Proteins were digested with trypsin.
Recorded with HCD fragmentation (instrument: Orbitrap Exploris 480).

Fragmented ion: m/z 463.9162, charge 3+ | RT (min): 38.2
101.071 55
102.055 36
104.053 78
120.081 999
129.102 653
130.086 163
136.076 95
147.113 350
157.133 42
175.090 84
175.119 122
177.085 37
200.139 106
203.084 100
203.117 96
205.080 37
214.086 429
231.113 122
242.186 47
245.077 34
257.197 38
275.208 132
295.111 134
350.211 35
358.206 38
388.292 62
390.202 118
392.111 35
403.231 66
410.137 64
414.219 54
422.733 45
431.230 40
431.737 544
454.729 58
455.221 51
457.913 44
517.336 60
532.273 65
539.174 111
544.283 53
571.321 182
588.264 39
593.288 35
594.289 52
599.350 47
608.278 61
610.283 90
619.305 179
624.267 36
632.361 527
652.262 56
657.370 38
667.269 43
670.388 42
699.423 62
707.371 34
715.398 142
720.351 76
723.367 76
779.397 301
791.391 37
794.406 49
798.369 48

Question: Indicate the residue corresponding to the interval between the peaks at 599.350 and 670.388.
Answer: Here the gap is 71.038, a match for alanine (A) with its residue mass of 71.037.

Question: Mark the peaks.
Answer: 175.119 = y_1+ +R, 403.231 = y_3+ +ID, 532.273 = y_4+ +E, 619.305 = y_5+ +S, 720.351 = y_6+ +T, 791.391 = y_7+ +A, 599.350 = b_5+, 670.388 = b_6+ +A, 120.081 = b_2-H2O++, 457.913 = precursor-H2O+++, 101.071 = imm. Q, 102.055 = imm. E

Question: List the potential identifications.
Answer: KQLTQATSEIDR
Confidence: 0.98
Lower-ranked matches: none close
Further peaks fit a co-eluting peptide: FM[+15.9949]DEIKK (2+, m/z 463.74): 147.113 = y_1+, 275.208 = y_2+, 295.111 = b_2+, 388.292 = y_3+, 410.137 = b_3+, 517.336 = y_4+, 632.361 = y_5+, 652.262 = b_5+, 779.397 = y_6+